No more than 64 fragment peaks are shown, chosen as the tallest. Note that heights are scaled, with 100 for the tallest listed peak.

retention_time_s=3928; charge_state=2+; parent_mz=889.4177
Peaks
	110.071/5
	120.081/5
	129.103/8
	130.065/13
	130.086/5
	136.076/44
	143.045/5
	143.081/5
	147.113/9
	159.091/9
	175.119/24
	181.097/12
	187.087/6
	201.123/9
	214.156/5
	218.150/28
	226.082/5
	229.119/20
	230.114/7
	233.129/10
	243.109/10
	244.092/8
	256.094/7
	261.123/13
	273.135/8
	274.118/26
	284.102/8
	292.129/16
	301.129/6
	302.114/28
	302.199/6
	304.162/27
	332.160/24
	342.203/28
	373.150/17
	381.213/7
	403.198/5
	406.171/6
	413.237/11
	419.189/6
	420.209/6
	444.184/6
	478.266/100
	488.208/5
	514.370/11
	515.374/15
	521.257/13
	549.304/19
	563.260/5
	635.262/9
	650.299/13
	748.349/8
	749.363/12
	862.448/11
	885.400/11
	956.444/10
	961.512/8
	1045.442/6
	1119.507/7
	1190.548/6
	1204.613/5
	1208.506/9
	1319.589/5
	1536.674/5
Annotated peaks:
y1: 147.113
y2: 218.150
y4: 420.209
y5: 521.257
y6: 650.299
y7: 749.363
y8: 862.448
y9: 961.512
y11: 1204.613
b2: 302.114
b3: 373.150
b4: 444.184
y1-H2O: 129.103
y1-NH3: 130.086
y2-NH3: 201.123
b2-H2O: 284.102
a2: 274.118
internal EVL: 342.203
imm W: 159.091
Rank 1: DWAAENEVLVETSDAK with an M+1 precursor
Match confidence: 90%
PTMs: none
Elemental formula: C76H117N19O30
Theoretical neutral mass: 1775.8214 Da
Backbone bonds with an ion: 12 of 15
Precursor neutral mass: 1776.821 Da (M+1 peak)
Residues whose order the peaks leave open: D1-W2, N6-E7, S13-D14

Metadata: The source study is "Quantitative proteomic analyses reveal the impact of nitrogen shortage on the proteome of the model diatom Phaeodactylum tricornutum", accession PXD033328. The sample derives from Phaeodactylum tricornutum. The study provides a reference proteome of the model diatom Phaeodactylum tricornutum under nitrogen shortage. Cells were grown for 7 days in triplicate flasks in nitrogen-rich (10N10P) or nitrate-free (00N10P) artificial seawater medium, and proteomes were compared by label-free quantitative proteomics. Conditions of this sample: strain: Pt1 CCMP2561; material: cells; time: 7 days. The digest was prepared with trypsin. Measured on Q Exactive HF (HCD).